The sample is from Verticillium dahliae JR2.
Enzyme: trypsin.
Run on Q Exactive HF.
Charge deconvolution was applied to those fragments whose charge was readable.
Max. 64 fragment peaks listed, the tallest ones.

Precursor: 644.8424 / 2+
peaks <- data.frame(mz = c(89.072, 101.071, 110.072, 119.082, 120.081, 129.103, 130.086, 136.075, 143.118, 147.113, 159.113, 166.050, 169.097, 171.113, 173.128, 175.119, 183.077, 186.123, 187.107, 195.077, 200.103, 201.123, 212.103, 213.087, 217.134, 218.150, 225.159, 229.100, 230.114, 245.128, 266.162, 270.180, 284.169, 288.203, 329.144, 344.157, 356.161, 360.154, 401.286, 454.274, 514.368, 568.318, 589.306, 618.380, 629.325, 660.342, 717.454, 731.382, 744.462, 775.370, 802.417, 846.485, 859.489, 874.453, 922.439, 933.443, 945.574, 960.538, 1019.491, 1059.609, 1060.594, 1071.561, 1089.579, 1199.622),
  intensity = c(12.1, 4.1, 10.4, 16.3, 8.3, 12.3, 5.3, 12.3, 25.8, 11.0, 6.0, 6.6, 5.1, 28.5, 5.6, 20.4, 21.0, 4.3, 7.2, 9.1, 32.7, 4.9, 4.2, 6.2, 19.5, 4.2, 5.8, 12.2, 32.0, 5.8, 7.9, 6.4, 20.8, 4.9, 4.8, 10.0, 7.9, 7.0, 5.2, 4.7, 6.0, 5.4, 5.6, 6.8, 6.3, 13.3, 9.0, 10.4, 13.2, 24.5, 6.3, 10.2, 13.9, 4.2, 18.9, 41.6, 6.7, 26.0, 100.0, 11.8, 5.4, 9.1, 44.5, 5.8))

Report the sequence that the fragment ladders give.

The precursor ion at m/z 644.8424 carries charge 2+, so its neutral mass is 1287.670 Da.

The y-ion series, read from the C-terminus, with a start of 19.018 (water plus a proton):
y1 175.119: +156.101 = R
y2 288.203: +113.084 = L/I
y3 401.286: +113.083 = L/I
y4 514.368: +113.082 = L/I
y6 744.462: +230.094 = a gap that may be E + T, or M + V (this step gives no order)
y7 859.489: +115.027 = D
y8 960.538: +101.049 = T
y9 1089.579: +129.041 = E
The last y ion falls 199.10 short of MH+, which corresponds to a gap that may be A + Q (this step gives no order)

Start at 1.007 (a proton) and follow the b series from the N-terminus:
b2 200.103: +199.096 = a gap that may be A + Q (this step gives no order)
b3 329.144: +129.041 = E

Result: (199.096 Da)ETD(230.094 Da)LLLR, incomplete where a mass is shown. Read L as L or I.

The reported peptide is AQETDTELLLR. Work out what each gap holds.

199.096 Da is AQ, whose residues add up to 199.096.
230.094 Da is TE, whose residues add up to 230.090.
Its calculated mass is 1287.667 Da, and the precursor gives 1287.670.

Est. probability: 99%
Peak annotations:
m/z 175.12: y1
m/z 288.20: y2
m/z 401.29: y3
m/z 514.37: y4
m/z 744.46: y6
m/z 859.49: y7
m/z 960.54: y8
m/z 1089.58: y9
m/z 200.10: b2
m/z 329.14: b3
m/z 1071.56: y9-H2O
m/z 1199.62: y10-H2O
m/z 183.08: b2-NH3
m/z 101.07: imm Q